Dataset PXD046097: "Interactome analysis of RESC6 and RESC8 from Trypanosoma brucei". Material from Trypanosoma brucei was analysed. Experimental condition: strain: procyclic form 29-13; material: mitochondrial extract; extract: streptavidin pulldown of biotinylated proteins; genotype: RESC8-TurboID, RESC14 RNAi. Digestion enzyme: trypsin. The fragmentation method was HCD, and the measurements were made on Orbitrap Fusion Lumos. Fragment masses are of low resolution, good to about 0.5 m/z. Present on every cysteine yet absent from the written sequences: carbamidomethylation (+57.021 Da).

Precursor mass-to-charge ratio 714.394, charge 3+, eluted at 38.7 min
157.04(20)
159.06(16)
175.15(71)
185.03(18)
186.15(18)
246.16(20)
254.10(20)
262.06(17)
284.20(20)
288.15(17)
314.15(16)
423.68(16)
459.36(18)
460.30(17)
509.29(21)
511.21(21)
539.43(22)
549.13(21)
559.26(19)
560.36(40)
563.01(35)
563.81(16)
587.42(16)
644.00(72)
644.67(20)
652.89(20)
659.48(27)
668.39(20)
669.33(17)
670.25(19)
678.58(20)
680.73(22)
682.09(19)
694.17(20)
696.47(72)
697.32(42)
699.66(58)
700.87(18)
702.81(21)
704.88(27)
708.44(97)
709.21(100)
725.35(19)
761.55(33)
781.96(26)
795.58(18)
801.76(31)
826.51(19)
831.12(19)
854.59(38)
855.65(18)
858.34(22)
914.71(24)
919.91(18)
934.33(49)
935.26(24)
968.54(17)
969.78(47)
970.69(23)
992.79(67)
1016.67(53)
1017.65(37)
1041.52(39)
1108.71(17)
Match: RGVIIGEENRPGTPIYNVR selected as M+1
Certainty: more likely than not
Runners-up: RGVIIGEENRPGTPIYN(deam)VR, less likely
Taxon: Trypanosoma brucei
Peak labels, taking the likeliest candidate: y1+ +R = 175.15, y6+ = 761.55, y9+ +PGT = 1016.67, y11++ +NR = 644.00, y14++ +GEE = 801.76, y15++ +I = 858.34, y16++ +I = 914.71, y18++ +GV = 992.79, b5+ = 539.43, b7+ +GE = 725.35, b8+ +E = 854.59, b9+ +N = 968.54, b10++ +R = 563.01, b15++ = 795.58, b17++ +YN = 934.33, a2+ = 186.15, b8+ M+1 = 855.65, y9+ M+1 = 1017.65